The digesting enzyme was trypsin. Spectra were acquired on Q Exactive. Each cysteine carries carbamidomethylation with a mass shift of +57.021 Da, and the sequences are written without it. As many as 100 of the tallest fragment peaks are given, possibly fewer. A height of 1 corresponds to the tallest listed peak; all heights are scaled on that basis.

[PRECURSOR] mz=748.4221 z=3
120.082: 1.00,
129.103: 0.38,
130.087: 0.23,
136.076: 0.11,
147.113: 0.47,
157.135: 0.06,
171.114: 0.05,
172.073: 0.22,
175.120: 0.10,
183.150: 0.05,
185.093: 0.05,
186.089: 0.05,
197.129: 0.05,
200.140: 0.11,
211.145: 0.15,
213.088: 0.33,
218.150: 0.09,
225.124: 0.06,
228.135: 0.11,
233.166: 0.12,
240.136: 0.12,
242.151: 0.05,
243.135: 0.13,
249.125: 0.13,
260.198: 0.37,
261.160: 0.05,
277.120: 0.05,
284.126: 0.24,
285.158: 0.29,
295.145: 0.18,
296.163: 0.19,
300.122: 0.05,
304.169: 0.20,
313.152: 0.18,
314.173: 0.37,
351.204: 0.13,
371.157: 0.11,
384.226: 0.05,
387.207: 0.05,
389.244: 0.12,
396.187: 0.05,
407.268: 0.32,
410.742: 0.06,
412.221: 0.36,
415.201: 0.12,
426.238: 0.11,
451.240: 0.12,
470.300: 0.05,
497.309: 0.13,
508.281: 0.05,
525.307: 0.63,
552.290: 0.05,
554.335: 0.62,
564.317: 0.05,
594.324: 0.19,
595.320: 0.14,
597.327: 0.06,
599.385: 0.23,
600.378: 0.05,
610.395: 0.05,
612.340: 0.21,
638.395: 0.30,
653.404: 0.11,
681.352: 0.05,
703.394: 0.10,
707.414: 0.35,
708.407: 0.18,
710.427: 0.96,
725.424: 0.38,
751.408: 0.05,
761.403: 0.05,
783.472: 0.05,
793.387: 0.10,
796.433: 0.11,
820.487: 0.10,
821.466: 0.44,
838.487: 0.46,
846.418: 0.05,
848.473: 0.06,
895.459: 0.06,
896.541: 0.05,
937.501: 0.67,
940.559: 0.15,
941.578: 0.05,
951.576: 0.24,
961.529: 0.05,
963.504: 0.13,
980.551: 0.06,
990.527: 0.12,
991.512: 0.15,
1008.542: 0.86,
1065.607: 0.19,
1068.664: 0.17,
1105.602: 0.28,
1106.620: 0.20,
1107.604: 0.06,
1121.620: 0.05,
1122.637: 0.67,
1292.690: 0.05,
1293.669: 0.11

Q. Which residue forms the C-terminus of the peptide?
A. K, lysine.

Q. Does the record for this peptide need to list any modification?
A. None to report.

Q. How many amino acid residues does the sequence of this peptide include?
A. 21 residues.

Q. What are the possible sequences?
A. IPTNVLSPDAIGNLQGVFFLK
Posterior probability: 99%

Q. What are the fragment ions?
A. 120.082 [imm(F)] | 129.103 [y(1)-H2O] | 130.087 [y(1)-NH3] | 147.113 [y(1)] | 171.114 [internal IG] | 172.073 [internal GN] | 183.150 [a(2)] | 185.093 [internal SP] | 186.089 [internal QG] | 200.140 [internal NL-CO] | 211.145 [b(2)] | 213.088 [internal PD] | 228.135 [internal NL] | 233.166 [internal FL-CO] | 242.151 [internal LQ] | 260.198 [y(2)] | 261.160 [internal FL] | 284.126 [internal PDA] | 285.158 [internal IGN] | 295.145 [internal FF] | 300.122 [internal SPD] | 304.169 [internal GVF] | 313.152 [internal PTN] | 371.157 [internal SPDA] | 407.268 [y(3)] | 412.221 [internal PTNV] | 426.238 [b(4)] | 497.309 [a(5)] | 508.281 [b(5)-NH3] | 525.307 [b(5)] | 554.335 [y(4)] | 610.395 [a(6)] | 612.340 [internal PTNVLS] | 638.395 [b(6)] | 653.404 [y(5)] | 707.414 [b(7)-H2O] | 710.427 [y(6)] | 725.424 [b(7)] | 751.408 [y(14)-NH3^2] | 821.466 [y(7)-NH3] | 838.487 [y(7)] | 937.501 [b(9)] | 951.576 [y(8)] | 980.551 [a(10)] | 990.527 [b(10)-H2O] | 991.512 [b(10)-NH3] | 1008.542 [b(10)] | 1065.607 [y(9)] | 1105.602 [y(10)-NH3] | 1121.620 [b(11)] | 1122.637 [y(10)] | 1292.690 [b(13)]

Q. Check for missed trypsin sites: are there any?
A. It has none.

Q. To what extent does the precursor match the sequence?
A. m/z (calc) = 748.4193; error = +3.7 ppm.

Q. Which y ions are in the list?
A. y1, y2, y3, y4, y5, y6, y7, y8, y9 and y10.

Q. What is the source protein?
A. BAHD acyltransferase At5g47980 (BAHD1, Q9FI40), residues 281 to 301; number of other genes with the same peptide: 2.